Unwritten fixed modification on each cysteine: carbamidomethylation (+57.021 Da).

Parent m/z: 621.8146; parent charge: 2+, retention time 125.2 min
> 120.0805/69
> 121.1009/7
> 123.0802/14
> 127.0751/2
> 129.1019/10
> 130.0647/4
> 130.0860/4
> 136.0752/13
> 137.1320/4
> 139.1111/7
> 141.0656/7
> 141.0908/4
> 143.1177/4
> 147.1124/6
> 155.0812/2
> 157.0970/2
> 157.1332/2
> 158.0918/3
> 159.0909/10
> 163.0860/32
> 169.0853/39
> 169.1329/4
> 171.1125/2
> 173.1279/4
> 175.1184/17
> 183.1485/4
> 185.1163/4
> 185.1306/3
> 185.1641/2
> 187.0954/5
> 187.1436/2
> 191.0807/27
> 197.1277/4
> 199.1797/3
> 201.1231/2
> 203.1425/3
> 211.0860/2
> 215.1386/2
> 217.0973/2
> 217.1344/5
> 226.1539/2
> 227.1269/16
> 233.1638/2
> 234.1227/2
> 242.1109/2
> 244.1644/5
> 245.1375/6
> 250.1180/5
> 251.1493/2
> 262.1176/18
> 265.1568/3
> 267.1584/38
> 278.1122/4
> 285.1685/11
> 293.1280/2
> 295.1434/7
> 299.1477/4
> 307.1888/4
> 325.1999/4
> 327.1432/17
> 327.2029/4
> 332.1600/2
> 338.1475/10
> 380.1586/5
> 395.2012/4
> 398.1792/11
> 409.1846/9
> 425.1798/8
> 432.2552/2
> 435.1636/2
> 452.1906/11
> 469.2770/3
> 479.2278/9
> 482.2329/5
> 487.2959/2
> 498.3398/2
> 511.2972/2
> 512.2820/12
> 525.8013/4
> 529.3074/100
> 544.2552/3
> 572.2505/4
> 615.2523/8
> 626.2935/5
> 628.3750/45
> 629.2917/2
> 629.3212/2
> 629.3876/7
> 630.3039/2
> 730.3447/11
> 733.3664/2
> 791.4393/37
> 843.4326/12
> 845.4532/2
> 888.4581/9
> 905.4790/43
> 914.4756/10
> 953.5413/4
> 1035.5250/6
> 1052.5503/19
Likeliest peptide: [+43.0058]-FFNYVPSGIR
Match confidence: 99%
Mass error: -3.7 ppm; Explained intensity: 56%; Bond coverage: 7 of 9; Observed mass: 1241.615 Da; Residues the ladder does not order: S7-I9
Matched peaks: 120.0805 -> immonium F, 136.0752 -> immonium Y, 143.1177 -> GI-CO internal, 158.0918 -> y(1)-NH3, 163.0860 -> a(1), 169.1329 -> VP-CO internal, 171.1125 -> GI internal, 175.1184 -> y(1), 191.0807 -> b(1), 197.1277 -> VP internal, 234.1227 -> FN-CO internal, 242.1109 -> PSG internal, 250.1180 -> NY-CO internal, 262.1176 -> FN internal, 265.1568 -> y(5)(2+), 278.1122 -> NY internal, 338.1475 -> b(2), 425.1798 -> FNY internal, 432.2552 -> y(4), 435.1636 -> b(3)-NH3, 452.1906 -> b(3), 511.2972 -> y(5)-H2O, 512.2820 -> y(5)-NH3, 529.3074 -> y(5), 615.2523 -> b(4), 628.3750 -> y(6), 791.4393 -> y(7), 888.4581 -> y(8)-NH3, 905.4790 -> y(8), 1035.5250 -> y(9)-NH3, 1052.5503 -> y(9)

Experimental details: The sample is from Homo sapiens. The sample: run type: fraction series; strain: HEK293; material: cells; dose: 1 mg peptide; fraction: 04. Proteins were digested with trypsin. Peptide fragmentation: HCD.